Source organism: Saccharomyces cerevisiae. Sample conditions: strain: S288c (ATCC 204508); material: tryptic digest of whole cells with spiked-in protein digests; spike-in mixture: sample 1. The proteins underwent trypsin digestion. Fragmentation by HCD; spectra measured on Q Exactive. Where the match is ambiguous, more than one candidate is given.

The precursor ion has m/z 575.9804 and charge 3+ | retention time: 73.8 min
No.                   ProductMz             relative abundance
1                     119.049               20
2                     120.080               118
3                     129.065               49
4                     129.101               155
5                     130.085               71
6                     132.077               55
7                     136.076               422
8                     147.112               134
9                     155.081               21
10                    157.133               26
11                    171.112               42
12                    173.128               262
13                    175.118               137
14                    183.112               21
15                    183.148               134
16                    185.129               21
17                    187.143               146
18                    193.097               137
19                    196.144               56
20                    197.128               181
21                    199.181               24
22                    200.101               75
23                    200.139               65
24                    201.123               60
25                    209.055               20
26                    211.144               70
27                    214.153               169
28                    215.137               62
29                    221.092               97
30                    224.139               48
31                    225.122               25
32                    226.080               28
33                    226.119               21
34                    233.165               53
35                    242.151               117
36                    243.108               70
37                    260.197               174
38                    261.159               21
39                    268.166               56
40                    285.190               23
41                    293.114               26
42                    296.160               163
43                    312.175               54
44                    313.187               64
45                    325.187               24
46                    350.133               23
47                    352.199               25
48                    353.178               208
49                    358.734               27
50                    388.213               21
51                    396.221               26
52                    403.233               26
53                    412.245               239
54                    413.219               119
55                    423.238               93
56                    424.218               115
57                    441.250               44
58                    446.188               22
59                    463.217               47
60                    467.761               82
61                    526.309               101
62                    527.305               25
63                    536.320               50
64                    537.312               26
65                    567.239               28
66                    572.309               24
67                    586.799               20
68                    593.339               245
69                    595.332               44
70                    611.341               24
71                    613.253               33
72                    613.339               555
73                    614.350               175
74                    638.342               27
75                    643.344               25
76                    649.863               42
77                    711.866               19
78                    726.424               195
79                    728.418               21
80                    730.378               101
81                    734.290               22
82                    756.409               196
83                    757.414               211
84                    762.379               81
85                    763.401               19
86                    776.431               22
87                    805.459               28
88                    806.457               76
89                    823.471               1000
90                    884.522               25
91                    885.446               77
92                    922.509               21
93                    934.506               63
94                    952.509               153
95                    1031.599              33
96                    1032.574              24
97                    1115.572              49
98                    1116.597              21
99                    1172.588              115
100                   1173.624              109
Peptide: QLAGAIGYEPLSLTHR
Est. probability: 99%
Modifications: none
Precursor error: -0.9 ppm
Bond coverage: 13 of 15
Species: Saccharomyces cerevisiae
Precursor neutral mass: 1724.919 Da
Fragment assignments:
129.065	int. AG
136.076	imm(Y)
157.133	int. LA-CO
171.112	int. IG
173.128	int. LS-CO
175.118	y1
183.112	int. LS-H2O
183.148	int. PL-CO
185.129	int. LA
187.143	int. LT-CO
193.097	int. GY-CO
197.128	int. LT-H2O
200.101	int. AGA
201.123	int. LS
211.144	int. PL
214.153	a2
215.137	int. LT
221.092	int. GY
224.139	b2-H2O
225.122	b2-NH3
242.151	b2
285.190	a3
293.114	int. YE
296.160	b3-NH3
312.175	y2
313.187	b3
350.133	int. GYE
352.199	b4-H2O
353.178	b4-NH3
403.233	y7-H2O^2
412.245	y7^2
413.219	y3
423.238	b5-H2O
424.218	b5-NH3
441.250	b5
463.217	int. IGYE
467.761	y8-H2O^2
526.309	y4
536.320	b6-H2O
537.312	b6-NH3
586.799	y10^2
593.339	b7-H2O
595.332	y5-H2O
611.341	b7
613.339	y5
643.344	y11^2
726.424	y6
756.409	b8-H2O
805.459	y7-H2O
806.457	y7-NH3
823.471	y7
885.446	b9-H2O
934.506	y8-H2O
952.509	y8
1115.572	y9
1172.588	y10